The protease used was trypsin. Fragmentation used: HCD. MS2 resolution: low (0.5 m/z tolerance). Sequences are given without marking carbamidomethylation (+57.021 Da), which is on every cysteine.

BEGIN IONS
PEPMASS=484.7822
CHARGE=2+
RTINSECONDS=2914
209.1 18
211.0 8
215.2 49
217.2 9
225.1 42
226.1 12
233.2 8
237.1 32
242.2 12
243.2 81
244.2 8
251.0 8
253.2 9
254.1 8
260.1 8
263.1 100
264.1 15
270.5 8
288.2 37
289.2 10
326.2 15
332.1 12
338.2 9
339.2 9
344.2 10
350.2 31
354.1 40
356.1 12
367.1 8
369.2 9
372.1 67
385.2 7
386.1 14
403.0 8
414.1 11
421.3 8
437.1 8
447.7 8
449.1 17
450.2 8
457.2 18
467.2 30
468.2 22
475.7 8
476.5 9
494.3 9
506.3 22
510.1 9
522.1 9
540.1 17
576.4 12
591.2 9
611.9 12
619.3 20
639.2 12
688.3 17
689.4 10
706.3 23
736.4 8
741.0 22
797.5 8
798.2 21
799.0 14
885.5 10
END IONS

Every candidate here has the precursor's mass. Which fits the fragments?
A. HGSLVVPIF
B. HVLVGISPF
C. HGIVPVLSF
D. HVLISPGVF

B. Matched b and y ions per candidate: 2 for A, 10 for B, 1 for C and 4 for D.

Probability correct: 0.98
Ion assignments:
a2 209.1
b4(2+) 225.1
b2 237.1
y2 263.1
y3-18 or b3-18 332.1
b3 or y3 350.2
precursor-18(2+) 475.7
b5 506.3
y6 619.3
b7 706.3